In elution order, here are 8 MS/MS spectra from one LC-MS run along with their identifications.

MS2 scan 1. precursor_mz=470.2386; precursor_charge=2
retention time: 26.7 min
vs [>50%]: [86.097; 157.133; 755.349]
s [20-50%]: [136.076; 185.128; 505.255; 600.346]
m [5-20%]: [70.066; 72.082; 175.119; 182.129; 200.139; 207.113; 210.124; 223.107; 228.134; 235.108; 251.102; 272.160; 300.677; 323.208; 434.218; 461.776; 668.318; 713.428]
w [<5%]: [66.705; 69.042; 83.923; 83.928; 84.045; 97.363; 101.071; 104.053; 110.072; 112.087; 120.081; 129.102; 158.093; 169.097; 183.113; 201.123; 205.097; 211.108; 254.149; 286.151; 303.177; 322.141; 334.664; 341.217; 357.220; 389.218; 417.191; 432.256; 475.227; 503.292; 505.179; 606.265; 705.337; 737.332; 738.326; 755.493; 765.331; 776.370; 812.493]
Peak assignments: 157.133 [a_2] | 755.349 [y_6] | 86.097 [Imm-L/I] | 185.128 [b_2] | 505.255 [y_4] | 136.076 [Imm-Y] | 668.318 [y_5] | 223.107 [int(SY-CO)] | 175.119 [y_1] | 434.218 [y_3] | 207.113 [int(YA-CO)] | 235.108 [int(YA)] | 272.160 [b_3] | 251.102 [int(SY)] | 322.141 [int(SYA)] | 286.151 [y_2-NH3] | 183.113 [int(LS-H2O)] | 303.177 [y_2] | 417.191 [y_3-NH3] | 738.326 [y_6-NH3] | 101.071 [Imm-Q] | 254.149 [b_3-H2O] | 201.123 [int(LS)] | 104.053 [Imm-M] | 84.045 [Imm-Q-NH3] | 737.332 [y_6-H2O] | 112.087 [Imm-R-NH3] | 158.093 [y_1-NH3] | 334.664 [y_5++]
Likeliest peptide: ALSYAMQR, very strong, 99%
Error: -1.8 ppm
Share of listed intensity explained: 72%
Measured neutral mass: 938.463 Da
Likely also present: QVLPAGTVR (2+), giving 228.134 [b_2] | 341.217 [b_3] | 432.256 [y_4] | 503.292 [y_5] | 600.346 [y_6] | 713.428 [y_7] | 812.493 [y_8]

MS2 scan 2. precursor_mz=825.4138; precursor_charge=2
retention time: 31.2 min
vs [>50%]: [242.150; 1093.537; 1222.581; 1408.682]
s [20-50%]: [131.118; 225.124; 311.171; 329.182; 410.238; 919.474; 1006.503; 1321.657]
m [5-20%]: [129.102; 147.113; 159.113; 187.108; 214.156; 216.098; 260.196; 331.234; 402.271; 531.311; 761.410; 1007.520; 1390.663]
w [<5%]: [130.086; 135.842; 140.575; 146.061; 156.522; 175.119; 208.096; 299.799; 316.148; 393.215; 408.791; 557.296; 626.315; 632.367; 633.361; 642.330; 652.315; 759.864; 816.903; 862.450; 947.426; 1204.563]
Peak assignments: 1408.682 [y_14] | 242.150 [b_2] | 1222.581 [y_12] | 1093.537 [y_11] | 225.124 [b_2-NH3] | 311.171 [b_3-H2O] | 329.182 [b_3] | 919.474 [y_9] | 1006.503 [y_10] | 410.238 [b_4-H2O] | 1321.657 [y_13] | 402.271 [y_4] | 260.196 [y_2] | 531.311 [y_5] | 147.113 [y_1] | 187.108 [int(SV)] | 159.113 [int(SV-CO)] | 761.410 [y_7] | 1390.663 [y_14-H2O] | 216.098 [int(QS)] | 214.156 [a_2] | 331.234 [y_3] | 129.102 [y_1-H2O] | 1204.563 [y_12-H2O] | 316.148 [int(SVE)] | 632.367 [y_6] | 626.315 [b_6-H2O] | 862.450 [y_8] | 759.864 [y_15-H2O++] | 557.296 [b_5] | 816.903 [p-NH3++] | 130.086 [y_1-NH3]
Likeliest peptide: LQSVESSGTETEAALK, very strong, 99%
Error: -1.5 ppm
Share of listed intensity explained: 87%
Measured neutral mass: 1648.813 Da

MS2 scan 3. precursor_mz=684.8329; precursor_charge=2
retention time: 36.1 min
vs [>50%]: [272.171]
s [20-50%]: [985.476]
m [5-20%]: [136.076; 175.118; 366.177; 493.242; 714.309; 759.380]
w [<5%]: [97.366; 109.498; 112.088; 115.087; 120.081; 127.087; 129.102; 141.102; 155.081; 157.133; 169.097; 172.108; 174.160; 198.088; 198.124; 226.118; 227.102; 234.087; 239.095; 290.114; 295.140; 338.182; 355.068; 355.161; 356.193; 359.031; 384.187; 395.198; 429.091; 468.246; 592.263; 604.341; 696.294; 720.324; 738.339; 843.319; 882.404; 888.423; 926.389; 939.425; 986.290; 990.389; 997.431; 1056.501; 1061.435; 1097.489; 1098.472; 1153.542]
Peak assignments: 272.171 [y_2] | 985.476 [y_9] | 366.177 [b_5-H2O] | 493.242 [y_9++] | 759.380 [y_7] | 175.118 [y_1] | 226.118 [int(GPA)] | 384.187 [b_5] | 155.081 [int(GP)] | 888.423 [y_8] | 355.161 [int(APEG)] | 356.193 [a_5] | 1097.489 [b_12] | 127.087 [int(GP-CO)] | 141.102 [int(PA-CO)] | 169.097 [int(PA)] | 198.088 [b_3-H2O] | 227.102 [int(PE)] | 468.246 [int(PEGAI)] | 720.324 [b_9-H2O] | 112.088 [Imm-R-NH3] | 738.339 [b_9] | 295.140 [b_4-H2O]
Likeliest peptide: GTGPAPEGAIMDPR, very strong, 99%
Error: +0.7 ppm
Share of listed intensity explained: 72%
Measured neutral mass: 1367.651 Da

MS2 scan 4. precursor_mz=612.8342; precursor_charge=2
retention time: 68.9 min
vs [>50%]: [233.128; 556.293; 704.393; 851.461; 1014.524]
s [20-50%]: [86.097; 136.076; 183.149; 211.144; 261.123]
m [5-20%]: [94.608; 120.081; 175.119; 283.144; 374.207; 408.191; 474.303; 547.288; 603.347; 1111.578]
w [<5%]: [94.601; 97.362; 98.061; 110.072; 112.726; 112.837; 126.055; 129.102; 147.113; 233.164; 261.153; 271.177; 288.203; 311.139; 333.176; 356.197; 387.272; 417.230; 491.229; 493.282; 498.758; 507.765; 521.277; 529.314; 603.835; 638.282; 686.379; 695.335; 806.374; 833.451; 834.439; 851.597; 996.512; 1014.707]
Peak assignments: 851.461 [y_7] | 1014.524 [y_8] | 233.128 [int(PY-CO)] | 556.293 [y_9++] | 704.393 [y_6] | 261.123 [int(PY)] | 211.144 [b_2] | 183.149 [a_2] | 136.076 [Imm-Y] | 86.097 [Imm-L/I] | 1111.578 [y_9] | 120.081 [Imm-F] | 474.303 [y_4] | 603.347 [y_5] | 175.119 [y_1] | 408.191 [int(PYF)] | 283.144 [int(YF-CO)] | 374.207 [b_3] | 547.288 [y_9-H2O++] | 493.282 [a_4] | 833.451 [y_7-H2O] | 311.139 [int(YF)] | 521.277 [b_4] | 498.758 [y_8-H2O++] | 996.512 [y_8-H2O] | 288.203 [y_2] | 271.177 [y_2-NH3] | 356.197 [b_3-H2O] | 686.379 [y_6-H2O] | 387.272 [y_3] | 834.439 [y_7-NH3] | 638.282 [int(PYFTE)] | 417.230 [y_7-H2O++] | 507.765 [y_8++] | 603.835 [p-H2O++]
Likeliest peptide: LPYFTESVIR, very strong, 99%
Error: -1.0 ppm
Share of listed intensity explained: 95%
Measured neutral mass: 1223.654 Da

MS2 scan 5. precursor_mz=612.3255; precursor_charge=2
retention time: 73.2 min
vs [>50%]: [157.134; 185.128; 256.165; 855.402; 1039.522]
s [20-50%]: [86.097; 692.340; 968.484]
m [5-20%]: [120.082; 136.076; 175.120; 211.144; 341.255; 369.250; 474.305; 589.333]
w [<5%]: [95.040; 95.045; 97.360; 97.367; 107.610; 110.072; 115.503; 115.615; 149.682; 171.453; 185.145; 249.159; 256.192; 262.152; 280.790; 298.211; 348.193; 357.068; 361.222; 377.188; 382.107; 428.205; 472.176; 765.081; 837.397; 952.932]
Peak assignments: 157.134 [a_2] | 855.402 [y_7] | 185.128 [b_2] | 1039.522 [y_9] | 256.165 [b_3] | 86.097 [Imm-L/I] | 692.340 [y_6] | 968.484 [y_8] | 474.305 [y_4] | 136.076 [Imm-Y] | 175.120 [y_1] | 589.333 [y_5] | 369.250 [b_4] | 341.255 [a_4] | 262.152 [y_2] | 348.193 [int(ALY)] | 361.222 [y_3] | 428.205 [y_7++] | 382.107 [int(YCD)] | 837.397 [y_7-H2O] | 298.211 [int(IAL)]
Likeliest peptide: AIALYCDLVSR, strong, 90%
Measured neutral mass: 1222.636 Da

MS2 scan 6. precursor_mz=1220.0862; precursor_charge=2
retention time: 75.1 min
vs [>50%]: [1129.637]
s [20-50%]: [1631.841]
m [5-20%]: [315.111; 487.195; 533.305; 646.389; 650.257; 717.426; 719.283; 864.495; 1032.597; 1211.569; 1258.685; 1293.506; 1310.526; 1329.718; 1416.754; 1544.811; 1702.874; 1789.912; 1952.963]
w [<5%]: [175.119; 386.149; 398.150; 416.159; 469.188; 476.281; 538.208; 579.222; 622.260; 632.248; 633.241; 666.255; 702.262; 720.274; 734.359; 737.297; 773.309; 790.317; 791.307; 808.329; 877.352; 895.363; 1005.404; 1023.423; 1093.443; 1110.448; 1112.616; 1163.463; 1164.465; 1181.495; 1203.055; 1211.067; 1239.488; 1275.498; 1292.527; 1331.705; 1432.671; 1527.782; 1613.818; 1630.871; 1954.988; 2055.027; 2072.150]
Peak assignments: 1129.637 [y_11] | 1631.841 [y_16] | 1416.754 [y_14] | 1789.912 [y_18] | 1310.526 [b_13] | 1258.685 [y_12] | 1329.718 [y_13] | 1702.874 [y_17] | 533.305 [y_5] | 1544.811 [y_15] | 717.426 [y_7] | 1952.963 [y_19] | 487.195 [b_5] | 1032.597 [y_10] | 1293.506 [b_13-NH3] | 646.389 [y_6] | 1211.569 [p-NH3++] | 864.495 [y_8] | 650.257 [b_6] | 719.283 [b_7-H2O] | 315.111 [int(PCN)] | 720.274 [b_7-NH3] | 633.241 [b_6-NH3] | 416.159 [int(PCNT)] | 1292.527 [b_13-H2O] | 632.248 [b_6-H2O] | 791.307 [b_8-NH3] | 1110.448 [b_11] | 808.329 [b_8] | 790.317 [b_8-H2O] | 1023.423 [b_10] | 1112.616 [y_11-NH3] | 1093.443 [b_11-NH3] | 386.149 [b_4] | 1181.495 [b_12] | 175.119 [y_1] | 737.297 [b_7] | 1211.067 [p-H2O++] | 579.222 [int(PCNTY)] | 469.188 [b_5-H2O] | 1527.782 [y_15-NH3] | 895.363 [b_9] | 1164.465 [b_12-NH3] | 1005.404 [b_10-H2O] | 877.352 [b_9-H2O] | 1613.818 [y_16-H2O] | 1163.463 [b_12-H2O] | 476.281 [y_4] | 666.255 [int(PCNTYS)]
Likeliest peptide: APCNTYSASQSAEPPAFALGSLTR, strong, 90%
Measured neutral mass: 2438.158 Da

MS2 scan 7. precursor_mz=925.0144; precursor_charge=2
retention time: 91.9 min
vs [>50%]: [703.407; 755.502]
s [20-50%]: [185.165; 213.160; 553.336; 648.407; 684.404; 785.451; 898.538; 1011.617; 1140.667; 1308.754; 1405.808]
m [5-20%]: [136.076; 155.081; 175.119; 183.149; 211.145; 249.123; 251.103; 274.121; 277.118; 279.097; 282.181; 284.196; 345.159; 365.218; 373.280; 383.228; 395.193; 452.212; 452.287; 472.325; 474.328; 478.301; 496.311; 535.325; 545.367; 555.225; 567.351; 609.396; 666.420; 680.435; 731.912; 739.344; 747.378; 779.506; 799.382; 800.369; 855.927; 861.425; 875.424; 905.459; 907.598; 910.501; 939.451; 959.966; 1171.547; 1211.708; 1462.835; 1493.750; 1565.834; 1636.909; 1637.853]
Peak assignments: 703.407 [y_13++] | 1308.754 [y_12] | 684.404 [y_6] | 898.538 [y_8] | 785.451 [y_7] | 213.160 [b_2] | 1011.617 [y_9] | 1140.667 [y_10] | 1405.808 [y_13] | 185.165 [a_2] | 1462.835 [y_14] | 1565.834 [y_15] | 175.119 [y_1] | 472.325 [y_4] | 1211.708 [y_11] | 395.193 [int(PPAE)] | 155.081 [int(GP)] | 284.196 [b_3] | 274.121 [int(VAC)] | 731.912 [y_14++]
Likeliest peptide: LVACGPPAEILTPDLIAR, strong, 90%
Measured neutral mass: 1848.014 Da

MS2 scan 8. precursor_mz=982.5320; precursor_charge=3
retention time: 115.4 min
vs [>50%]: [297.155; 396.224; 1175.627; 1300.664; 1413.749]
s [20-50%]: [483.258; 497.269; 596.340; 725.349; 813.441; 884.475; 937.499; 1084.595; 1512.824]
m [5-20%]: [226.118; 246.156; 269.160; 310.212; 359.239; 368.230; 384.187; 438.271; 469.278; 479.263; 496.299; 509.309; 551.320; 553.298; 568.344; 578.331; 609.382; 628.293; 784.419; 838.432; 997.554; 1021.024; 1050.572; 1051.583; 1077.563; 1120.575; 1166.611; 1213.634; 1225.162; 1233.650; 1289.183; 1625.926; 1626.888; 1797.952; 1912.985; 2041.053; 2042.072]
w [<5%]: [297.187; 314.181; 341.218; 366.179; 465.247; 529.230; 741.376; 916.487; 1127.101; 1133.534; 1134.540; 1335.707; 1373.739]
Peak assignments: 1175.627 [y_22++] | 1413.749 [y_13] | 297.155 [int(PAGA)] | 1300.664 [y_12] | 396.224 [int(PAGAV)] | 884.475 [y_8] | 596.340 [b_7] | 1084.595 [y_10] | 813.441 [y_7] | 497.269 [b_6] | 1512.824 [y_14] | 496.299 [y_4] | 226.118 [int(PAG)] | 578.331 [b_7-H2O] | 1213.634 [y_11] | 568.344 [a_7] | 479.263 [b_6-H2O] | 1797.952 [y_17] | 997.554 [y_9] | 1225.162 [y_23++] | 246.156 [y_2] | 1077.563 [y_20++] | 438.271 [int(PVIQ)] | 1166.611 [y_22-H2O++] | 553.298 [int(PVIQD)] | 1021.024 [y_19++] | 1912.985 [y_18] | 1289.183 [y_25++] | 359.239 [y_3] | 2042.072 [y_19 M+1] | 469.278 [a_6] | 310.212 [int(PVI)] | 2041.053 [y_19] | 609.382 [y_5] | 341.218 [int(VIQ)] | 1127.101 [y_21++]
Likeliest peptide: LSPAGAVPVIQDGDLVLSESLACTLHLAR, strong, 90%
Measured neutral mass: 2944.574 Da

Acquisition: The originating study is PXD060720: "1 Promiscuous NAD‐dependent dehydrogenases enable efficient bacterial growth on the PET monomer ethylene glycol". Species of origin: Paracoccus denitrificans SD1. Experimental condition: material: cells. Digest: trypsin. Peptides were fragmented with HCD and the spectra were recorded on Orbitrap Exploris 480.